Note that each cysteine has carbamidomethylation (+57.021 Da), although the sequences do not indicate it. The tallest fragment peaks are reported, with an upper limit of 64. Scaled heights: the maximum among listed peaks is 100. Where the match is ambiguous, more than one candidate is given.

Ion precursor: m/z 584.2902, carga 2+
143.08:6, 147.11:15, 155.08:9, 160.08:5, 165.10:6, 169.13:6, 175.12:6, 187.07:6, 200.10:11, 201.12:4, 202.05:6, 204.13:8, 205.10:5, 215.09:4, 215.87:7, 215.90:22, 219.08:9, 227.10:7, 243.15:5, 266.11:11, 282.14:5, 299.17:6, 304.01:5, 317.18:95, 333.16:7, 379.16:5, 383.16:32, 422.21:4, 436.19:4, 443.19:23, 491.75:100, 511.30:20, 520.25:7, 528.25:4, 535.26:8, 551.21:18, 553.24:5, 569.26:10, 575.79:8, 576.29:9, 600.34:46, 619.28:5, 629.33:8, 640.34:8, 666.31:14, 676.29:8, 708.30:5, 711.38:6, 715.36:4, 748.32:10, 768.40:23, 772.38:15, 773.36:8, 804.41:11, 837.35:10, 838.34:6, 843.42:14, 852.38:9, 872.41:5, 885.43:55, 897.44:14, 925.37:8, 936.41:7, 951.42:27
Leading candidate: AAGAEGAEPAAPR, probable
Modifications: none; Elemental formula: C48H78N16O18; Mass error: -1.8 ppm; Matched intensity: 11%; Bond coverage: 8 of 12; Protein: NHS like 3 (NHSL3, A0A3Q1MXQ4); Stretches of unproven order: P9-P12
Fragment ions: 143.08 b(2), 175.12 y(1), 200.10 b(3), 511.30 y(5), 528.25 b(7), 640.34 y(6), 711.38 y(7), 768.40 y(8), 897.44 y(9)

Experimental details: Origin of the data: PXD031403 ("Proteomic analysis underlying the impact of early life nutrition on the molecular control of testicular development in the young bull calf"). Sample species: Bos taurus. For digestion, trypsin was used. Measured on Q Exactive (HCD).